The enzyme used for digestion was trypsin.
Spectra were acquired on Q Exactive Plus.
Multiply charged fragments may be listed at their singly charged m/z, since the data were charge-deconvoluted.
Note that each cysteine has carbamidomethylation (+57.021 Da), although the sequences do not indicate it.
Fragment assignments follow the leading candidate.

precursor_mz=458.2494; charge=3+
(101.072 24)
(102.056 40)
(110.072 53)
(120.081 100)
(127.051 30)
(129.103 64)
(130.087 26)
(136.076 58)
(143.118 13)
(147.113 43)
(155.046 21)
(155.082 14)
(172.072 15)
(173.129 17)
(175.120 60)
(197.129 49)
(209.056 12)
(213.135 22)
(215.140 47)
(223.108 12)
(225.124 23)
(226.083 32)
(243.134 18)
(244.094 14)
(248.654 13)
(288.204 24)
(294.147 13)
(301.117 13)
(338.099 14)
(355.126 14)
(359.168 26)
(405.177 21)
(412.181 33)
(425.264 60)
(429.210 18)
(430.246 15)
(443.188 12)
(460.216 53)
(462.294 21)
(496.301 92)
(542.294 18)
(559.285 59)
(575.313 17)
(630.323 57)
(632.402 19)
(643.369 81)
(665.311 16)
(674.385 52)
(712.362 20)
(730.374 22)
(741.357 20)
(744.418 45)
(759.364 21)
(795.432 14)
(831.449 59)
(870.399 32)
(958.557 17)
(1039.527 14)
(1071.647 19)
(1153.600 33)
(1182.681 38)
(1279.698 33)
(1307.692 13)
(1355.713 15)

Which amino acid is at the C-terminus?
Arginine, symbol R.

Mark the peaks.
{"y1+": 175.120, "y2+": 288.204, "y3+": 425.264, "y3++": 213.135, "y4+": 496.301, "y4++": 248.654, "y5+": 643.369, "y6+": 744.418, "y7+": 831.449, "b4+": 429.210, "b5+": 542.294, "b7+": 730.374, "b4-NH3+": 412.181, "b7-H2O+": 712.362, "internal-GDQ": 301.117, "immonium Q": 101.072, "immonium H": 110.072, "immonium F": 120.081}

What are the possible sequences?
KGDQLSTFAHLR
Estimated probability: 99%

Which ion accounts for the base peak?
m/z 120.081 is due to immonium F, that is, the immonium ion of phenylalanine.

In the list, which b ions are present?
b4, b5 and b7.

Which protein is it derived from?
Formate dehydrogenase-N subunit alpha (fdnG, A0AA42R2M9), residues 717 to 728 (other genes whose proteins hold it: 3).

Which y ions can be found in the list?
y1, y2, y3, y4, y5, y6 and y7.